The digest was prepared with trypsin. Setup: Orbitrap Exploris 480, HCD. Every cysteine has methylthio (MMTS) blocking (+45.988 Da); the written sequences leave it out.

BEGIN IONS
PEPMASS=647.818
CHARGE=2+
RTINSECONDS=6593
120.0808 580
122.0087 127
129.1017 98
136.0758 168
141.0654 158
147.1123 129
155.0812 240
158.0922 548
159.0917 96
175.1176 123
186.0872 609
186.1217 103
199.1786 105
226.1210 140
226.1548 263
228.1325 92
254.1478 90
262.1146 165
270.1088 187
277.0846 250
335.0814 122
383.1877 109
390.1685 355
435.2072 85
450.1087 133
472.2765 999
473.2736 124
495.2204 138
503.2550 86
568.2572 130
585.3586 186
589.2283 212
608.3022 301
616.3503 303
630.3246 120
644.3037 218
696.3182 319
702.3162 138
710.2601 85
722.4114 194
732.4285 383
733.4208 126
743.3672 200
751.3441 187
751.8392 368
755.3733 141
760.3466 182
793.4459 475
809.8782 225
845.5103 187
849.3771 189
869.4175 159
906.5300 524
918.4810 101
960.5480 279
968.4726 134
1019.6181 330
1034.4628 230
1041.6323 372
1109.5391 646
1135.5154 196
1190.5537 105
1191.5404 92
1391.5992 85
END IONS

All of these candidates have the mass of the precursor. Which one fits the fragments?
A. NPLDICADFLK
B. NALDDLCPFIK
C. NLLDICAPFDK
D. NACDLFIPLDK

D, i.e. NACDLFIPLDK. Matched ions (b and y): 1 for A, 3 for B, 2 for C and 11 for D.

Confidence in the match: confident, 99%
Annotated peaks:
120.08  imm(F)
129.10  y1-H2O
147.11  y1
158.09  a2
186.09  b2
335.08  b3
450.11  b4
472.28  y4
585.36  y5
710.26  b6
732.43  y6
845.51  y7
960.55  y8
1109.54  y9
Probable co-eluting peptide: M(ox)ELLAYLLGEK, charge 2, m/z 648.35; its peaks: b2 277.08, b3 390.17, b4 503.26, y7 793.45, y8 906.53